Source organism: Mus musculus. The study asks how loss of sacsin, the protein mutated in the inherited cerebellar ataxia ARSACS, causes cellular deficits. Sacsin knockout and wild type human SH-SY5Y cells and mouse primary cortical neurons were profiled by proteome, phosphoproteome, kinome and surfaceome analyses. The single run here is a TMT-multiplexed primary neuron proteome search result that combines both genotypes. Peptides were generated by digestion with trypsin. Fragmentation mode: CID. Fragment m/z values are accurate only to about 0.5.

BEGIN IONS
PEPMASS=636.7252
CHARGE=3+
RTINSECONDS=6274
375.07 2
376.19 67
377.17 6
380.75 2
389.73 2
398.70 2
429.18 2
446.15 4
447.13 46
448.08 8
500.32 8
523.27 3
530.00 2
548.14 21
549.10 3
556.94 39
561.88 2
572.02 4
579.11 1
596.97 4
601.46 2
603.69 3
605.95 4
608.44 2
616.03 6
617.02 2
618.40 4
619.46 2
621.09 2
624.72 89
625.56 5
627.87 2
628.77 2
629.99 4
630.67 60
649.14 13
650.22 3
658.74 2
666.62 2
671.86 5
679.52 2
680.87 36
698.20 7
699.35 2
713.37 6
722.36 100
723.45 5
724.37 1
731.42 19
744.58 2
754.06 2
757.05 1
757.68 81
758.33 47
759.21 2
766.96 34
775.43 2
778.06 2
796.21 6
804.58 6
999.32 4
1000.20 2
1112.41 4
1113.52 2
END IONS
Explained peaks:
376.19 y(1) +K(tmt)
447.13 y(2) +A
548.14 y(3) +T
649.14 y(4) +T
796.21 y(5) +F
698.20 b(4)
999.32 b(7) +PGF
500.32 b(7)(2+)
1112.41 b(8) +L
680.87 b(10)(2+) +FT
731.42 b(11)(2+) +T
766.96 b(12)(2+) +A
722.36 b(11)-18(2+)
757.68 b(12)-18(2+)
556.94 b(8)(2+) or y(8)(2+)
377.17 y(1) M+1
448.08 y(2) M+1
549.10 y(3) M+1
650.22 y(4) M+1
699.35 b(4) M+1
1000.20 b(7) M+1
Match: (tmt)-ILIEPGFLFTTAK(tmt) (confidence 99%)
Calculated monoisotopic mass: 1907.1538 Da | Precursor error: +0.0 ppm | Share of listed intensity explained: 62% | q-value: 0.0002 | Organism: Mus musculus | Precursor neutral mass: 1907.154 Da